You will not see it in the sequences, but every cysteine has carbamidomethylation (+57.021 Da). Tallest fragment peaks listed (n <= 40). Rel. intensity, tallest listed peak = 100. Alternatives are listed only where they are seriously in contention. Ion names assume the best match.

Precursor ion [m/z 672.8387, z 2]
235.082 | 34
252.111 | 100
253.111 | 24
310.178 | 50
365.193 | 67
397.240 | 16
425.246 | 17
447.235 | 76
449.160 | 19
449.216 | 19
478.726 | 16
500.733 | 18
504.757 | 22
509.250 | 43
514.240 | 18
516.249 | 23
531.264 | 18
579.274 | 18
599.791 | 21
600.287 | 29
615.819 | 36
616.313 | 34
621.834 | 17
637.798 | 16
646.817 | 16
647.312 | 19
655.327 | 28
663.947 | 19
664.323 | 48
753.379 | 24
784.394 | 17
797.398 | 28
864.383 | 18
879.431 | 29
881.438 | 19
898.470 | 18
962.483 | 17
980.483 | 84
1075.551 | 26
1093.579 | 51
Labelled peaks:
310.178,y2+ +YK
447.235,y3+ +H
879.431,y7+
980.483,y8+ +T
1093.579,y9+ +I
615.819,y10++ +H
252.111,b2+ +NH
365.193,b3+ +I
797.398,b7+
599.791,b10++ +THY
531.264,y4-NH3+
962.483,y8-H2O+
1075.551,y9-H2O+
235.082,b2-NH3+
449.216,b4-NH3+
509.250,b9-H2O++
664.323,parent-NH3++
600.287,b10++ 13C
Likeliest peptide: NHITTVMTHYK - confident, 99%
Modified residues: none | Precursor error: -2.0 ppm | Intensity explained: 64% | Cleavages seen: 8 of 10 | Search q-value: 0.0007 | Protein match: Endo-1,4-beta-xylanase Z (xynZ, P10478) | Taxon: Acetivibrio thermocellus | Measured neutral mass: 1343.663 Da | Order not shown by the fragments: T5-M7

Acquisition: Taxon: Acetivibrio thermocellus DSM 2360. Conditions of this sample: strain: DSM 2360; material: secretome; medium: MTC medium with cellobiose. The protease used was trypsin. Recorded on timsTOF HT.